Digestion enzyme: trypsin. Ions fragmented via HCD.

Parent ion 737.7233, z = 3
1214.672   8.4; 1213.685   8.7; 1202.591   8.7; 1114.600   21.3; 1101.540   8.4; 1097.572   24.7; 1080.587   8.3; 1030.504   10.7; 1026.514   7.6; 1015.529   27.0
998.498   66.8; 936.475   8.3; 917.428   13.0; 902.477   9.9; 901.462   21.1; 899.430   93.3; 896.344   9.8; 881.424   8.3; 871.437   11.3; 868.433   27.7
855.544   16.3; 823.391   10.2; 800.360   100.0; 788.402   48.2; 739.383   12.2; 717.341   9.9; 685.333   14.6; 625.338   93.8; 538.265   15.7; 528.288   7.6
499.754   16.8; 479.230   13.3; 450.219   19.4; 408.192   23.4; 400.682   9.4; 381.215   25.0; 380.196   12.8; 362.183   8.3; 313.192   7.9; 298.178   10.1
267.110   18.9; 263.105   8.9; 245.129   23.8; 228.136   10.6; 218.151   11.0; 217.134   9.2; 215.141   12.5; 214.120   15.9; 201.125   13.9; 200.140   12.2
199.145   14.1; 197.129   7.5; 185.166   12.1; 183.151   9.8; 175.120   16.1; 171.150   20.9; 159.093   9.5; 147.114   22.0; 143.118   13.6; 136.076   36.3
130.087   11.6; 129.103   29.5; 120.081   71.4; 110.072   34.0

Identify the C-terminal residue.
K = lysine.

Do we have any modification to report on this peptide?
Nope.

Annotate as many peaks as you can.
[(110.072, "imm. H"), (120.081, "imm. F"), (129.103, "y1-H2O"), (130.087, "y1-NH3"), (136.076, "imm. Y"), (147.114, "y1"), (171.150, "int VV-CO"), (199.145, "int VV"), (200.140, "y2-H2O"), (201.125, "y2-NH3"), (214.120, "int VN"), (217.134, "int PF-CO"), (218.151, "y2"), (228.136, "int NL"), (245.129, "int PF"), (263.105, "int FD"), (267.110, "b2"), (313.192, "int VVN"), (362.183, "b3-H2O"), (380.196, "b3"), (381.215, "y3"), (400.682, "b7 2+"), (408.192, "int YPF"), (450.219, "b8 2+"), (479.230, "int PFYA"), (499.754, "b9 2+"), (528.288, "y4"), (538.265, "b5"), (625.338, "y5"), (685.333, "b6"), (788.402, "y6"), (800.360, "b7"), (871.437, "a8"), (881.424, "b8-H2O"), (899.430, "b8"), (998.498, "b9"), (1015.529, "y8"), (1097.572, "b10"), (1114.600, "y9")]

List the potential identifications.
HEIGTFDVVVVNLYPFYAK
Match probability: 99%
Alternative assignments: nothing close

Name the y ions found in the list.
y1, y2, y3, y4, y5, y6, y8 and y9.

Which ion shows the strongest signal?
mz=800.360; ion=b7; description=the first 7 residues (HEIGTFD), charge 1+

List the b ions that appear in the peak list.
b2, b3, b5, b6, b7, b8, b9 and b10.

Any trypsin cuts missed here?
None present.